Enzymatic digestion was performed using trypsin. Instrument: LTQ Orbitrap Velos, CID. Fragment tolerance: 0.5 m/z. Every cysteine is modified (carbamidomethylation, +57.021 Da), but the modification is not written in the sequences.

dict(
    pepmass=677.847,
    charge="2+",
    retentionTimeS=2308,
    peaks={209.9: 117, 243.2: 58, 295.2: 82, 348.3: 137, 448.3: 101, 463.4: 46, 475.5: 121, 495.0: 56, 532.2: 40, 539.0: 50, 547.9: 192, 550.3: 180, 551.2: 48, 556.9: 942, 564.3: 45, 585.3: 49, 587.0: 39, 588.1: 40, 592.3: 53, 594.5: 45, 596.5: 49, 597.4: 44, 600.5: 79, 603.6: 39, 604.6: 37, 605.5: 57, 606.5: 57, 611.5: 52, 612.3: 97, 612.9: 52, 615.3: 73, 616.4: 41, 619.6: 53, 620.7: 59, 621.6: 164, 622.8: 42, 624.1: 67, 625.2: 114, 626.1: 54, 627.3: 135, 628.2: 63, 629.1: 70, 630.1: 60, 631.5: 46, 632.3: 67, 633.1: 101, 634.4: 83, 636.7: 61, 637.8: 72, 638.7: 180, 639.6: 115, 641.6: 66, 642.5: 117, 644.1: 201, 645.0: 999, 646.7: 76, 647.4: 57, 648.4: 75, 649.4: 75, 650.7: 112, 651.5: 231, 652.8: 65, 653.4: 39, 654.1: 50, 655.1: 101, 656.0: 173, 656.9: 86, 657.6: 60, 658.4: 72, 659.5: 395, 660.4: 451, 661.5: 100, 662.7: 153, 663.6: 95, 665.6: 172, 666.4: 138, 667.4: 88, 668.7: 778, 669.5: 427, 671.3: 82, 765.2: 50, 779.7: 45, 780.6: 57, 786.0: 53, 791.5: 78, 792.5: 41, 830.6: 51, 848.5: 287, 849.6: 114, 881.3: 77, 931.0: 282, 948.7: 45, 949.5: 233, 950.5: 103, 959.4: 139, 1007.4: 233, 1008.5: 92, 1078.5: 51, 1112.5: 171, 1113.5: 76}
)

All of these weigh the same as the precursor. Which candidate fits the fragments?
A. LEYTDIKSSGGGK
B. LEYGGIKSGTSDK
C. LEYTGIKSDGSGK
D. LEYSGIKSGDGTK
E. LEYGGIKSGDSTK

Answer: C (LEYTGIKSDGSGK).

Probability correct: 0.99
Matched peaks: 556.9 -> y11++, 668.7 -> precursor-H2O++, 660.4 -> y7-H2O+ or b6-NH3+, 848.5 -> y9+, 1007.4 -> b9+, 949.5 -> y10+, 550.3 -> y6+, 1112.5 -> y11+, 621.6 -> y12++, 348.3 -> y4+, 475.5 -> y10++, 849.6 -> y9+ isotope, 950.5 -> y10+ isotope, 1008.5 -> b9+ isotope, 791.5 -> y8+, 1113.5 -> y11+ isotope, 243.2 -> b2+, 551.2 -> y6+ isotope, 463.4 -> y5+, 564.3 -> b5+, 792.5 -> y8+ isotope, 532.2 -> y6-H2O+